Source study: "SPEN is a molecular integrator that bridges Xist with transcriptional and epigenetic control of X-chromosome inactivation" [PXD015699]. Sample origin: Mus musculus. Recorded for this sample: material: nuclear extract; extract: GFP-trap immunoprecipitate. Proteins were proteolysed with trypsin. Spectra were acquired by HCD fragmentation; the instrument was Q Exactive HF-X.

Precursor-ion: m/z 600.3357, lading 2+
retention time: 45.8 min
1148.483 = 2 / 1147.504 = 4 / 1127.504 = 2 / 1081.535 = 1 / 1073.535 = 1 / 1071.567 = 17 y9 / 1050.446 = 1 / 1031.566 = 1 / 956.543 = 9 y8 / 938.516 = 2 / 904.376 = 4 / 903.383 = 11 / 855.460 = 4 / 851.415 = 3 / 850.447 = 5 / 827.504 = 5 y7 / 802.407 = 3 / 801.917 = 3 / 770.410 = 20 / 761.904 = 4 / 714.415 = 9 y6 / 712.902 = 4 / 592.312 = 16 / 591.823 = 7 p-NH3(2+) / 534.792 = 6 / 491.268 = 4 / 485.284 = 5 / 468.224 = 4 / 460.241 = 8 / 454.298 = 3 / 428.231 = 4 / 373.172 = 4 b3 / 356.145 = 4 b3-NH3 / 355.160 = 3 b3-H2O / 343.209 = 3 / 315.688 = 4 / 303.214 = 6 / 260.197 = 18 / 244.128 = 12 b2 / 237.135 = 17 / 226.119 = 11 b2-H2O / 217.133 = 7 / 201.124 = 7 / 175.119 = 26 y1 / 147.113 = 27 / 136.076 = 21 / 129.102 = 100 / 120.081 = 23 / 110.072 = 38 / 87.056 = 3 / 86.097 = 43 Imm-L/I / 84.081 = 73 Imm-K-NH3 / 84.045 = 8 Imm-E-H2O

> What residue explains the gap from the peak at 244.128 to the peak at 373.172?
Subtraction gives 129.044, which matches the residue mass of glutamate (E) (129.043).

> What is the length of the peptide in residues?
10 residues long.

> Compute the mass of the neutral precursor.
Neutral mass: 1198.657 Da; formula: (m/z − 1.00728) × 2.

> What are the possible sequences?
KDELDPLLTR
Probability correct: 0.99

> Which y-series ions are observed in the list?
y1, y6, y7, y8 and y9.

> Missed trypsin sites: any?
missed=1; after K1.